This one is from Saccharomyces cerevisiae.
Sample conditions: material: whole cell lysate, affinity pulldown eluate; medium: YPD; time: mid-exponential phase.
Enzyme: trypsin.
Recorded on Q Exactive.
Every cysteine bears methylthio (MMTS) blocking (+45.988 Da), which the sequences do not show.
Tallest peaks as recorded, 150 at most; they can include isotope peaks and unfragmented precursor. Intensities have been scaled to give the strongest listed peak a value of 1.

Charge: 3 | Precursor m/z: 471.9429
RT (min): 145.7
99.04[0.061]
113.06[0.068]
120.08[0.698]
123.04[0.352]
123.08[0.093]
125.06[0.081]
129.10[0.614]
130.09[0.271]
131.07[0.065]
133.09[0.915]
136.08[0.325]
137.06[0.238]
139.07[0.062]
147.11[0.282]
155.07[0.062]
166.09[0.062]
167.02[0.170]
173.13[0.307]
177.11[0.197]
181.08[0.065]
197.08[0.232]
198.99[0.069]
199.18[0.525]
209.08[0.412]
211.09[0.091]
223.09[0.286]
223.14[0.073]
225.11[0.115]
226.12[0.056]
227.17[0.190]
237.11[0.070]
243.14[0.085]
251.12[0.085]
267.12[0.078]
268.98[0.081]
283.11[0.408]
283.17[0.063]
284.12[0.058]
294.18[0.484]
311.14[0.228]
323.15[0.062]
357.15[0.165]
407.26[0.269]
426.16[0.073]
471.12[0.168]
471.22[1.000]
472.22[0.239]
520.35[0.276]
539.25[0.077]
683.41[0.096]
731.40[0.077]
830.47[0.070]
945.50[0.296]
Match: LLNKDFYLLFK
Certainty: confident
Alternatives: none
Formula: C71H108N14O16
Calculated monoisotopic mass: 1412.8068 Da
Matched intensity: 40%
Neutral mass: 1412.807 Da
Fragment ions:
120.08: immonium F
129.10: y1-H2O
130.09: y1-NH3
136.08: immonium Y
147.11: y1
199.18: a2
227.17: b2
294.18: y2
407.26: y3
426.16: internal-DFY
520.35: y4
539.25: internal-DFYL
683.41: y5
731.40: b6
830.47: y6
945.50: y7